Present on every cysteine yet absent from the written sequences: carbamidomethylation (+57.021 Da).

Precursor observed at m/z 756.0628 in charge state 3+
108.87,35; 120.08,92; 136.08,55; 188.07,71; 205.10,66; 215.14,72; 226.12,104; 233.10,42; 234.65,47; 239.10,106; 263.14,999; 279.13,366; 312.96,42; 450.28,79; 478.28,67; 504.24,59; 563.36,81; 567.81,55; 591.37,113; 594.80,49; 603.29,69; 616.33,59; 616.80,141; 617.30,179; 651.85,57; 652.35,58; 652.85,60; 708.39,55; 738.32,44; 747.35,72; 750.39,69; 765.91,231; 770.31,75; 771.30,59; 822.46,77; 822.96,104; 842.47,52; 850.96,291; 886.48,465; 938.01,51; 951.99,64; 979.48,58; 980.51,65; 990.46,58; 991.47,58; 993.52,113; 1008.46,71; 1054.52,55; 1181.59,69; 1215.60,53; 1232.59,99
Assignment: LLNHIMAVTTHALDLGAMTPF
Assignment confidence: 0.99
Modified residues: none; Molecular formula: C102H164N26O28S2; Calculated monoisotopic mass: 2265.1650 Da; Intensity explained: 54%; Backbone bonds with an ion: 11 of 20
Peaks accounted for:
108.87,35 "unknown"; 120.08,92 "imm F"; 136.08,55 "unknown"; 188.07,71 "unknown"; 205.10,66 "unknown"; 215.14,72 "unknown"; 226.12,104 "unknown"; 233.10,42 "MT internal"; 234.65,47 "unknown"; 239.10,106 "unknown"; 263.14,999 "y2"; 279.13,366 "unknown"; 312.96,42 "unknown"; 450.28,79 "a4"; 478.28,67 "b4"; 504.24,59 "unknown"; 563.36,81 "a5"; 567.81,55 "unknown"; 591.37,113 "b5"; 594.80,49 "unknown"; 603.29,69 "unknown"; 616.33,59 "b11(2+)"; 616.80,141 "unknown"; 617.30,179 "unknown"; 651.85,57 "b12(2+)"; 652.35,58 "unknown"; 652.85,60 "unknown"; 708.39,55 "b13(2+)"; 738.32,44 "unknown"; 747.35,72 "unknown"; 750.39,69 "p-NH3(3+)"; 765.91,231 "b14(2+)"; 770.31,75 "unknown"; 771.30,59 "unknown"; 822.46,77 "b15(2+)"; 822.96,104 "b15(2+) iso1"; 842.47,52 "unknown"; 850.96,291 "b16(2+)"; 886.48,465 "b17(2+)"; 938.01,51 "unknown"; 951.99,64 "b18(2+)"; 979.48,58 "unknown"; 980.51,65 "unknown"; 990.46,58 "unknown"; 991.47,58 "unknown"; 993.52,113 "b19-H2O(2+)"; 1008.46,71 "unknown"; 1054.52,55 "unknown"; 1181.59,69 "unknown"; 1215.60,53 "unknown"; 1232.59,99 "unknown"

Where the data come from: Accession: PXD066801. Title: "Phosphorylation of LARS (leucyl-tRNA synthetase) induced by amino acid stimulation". The origin of the sample is Homo sapiens. The study asks which post-translational modifications leucyl-tRNA synthetase (LARS) acquires when cells are stimulated with amino acids, linked to its lysosomal, mTORC1-activating role. FLAG-tagged LARS expressed in HEK293T cells was affinity-purified after 24 h amino acid starvation or after 1 h amino acid restimulation, and the LARS gel band was analysed for phosphorylation. Recorded for this sample: strain: HEK293T; material: cells; genotype: overexpression of FLAG-tagged LARS; extract: anti-FLAG affinity purification, in-gel digest of LARS band. The digest was prepared with trypsin. Instrument used: Orbitrap Eclipse.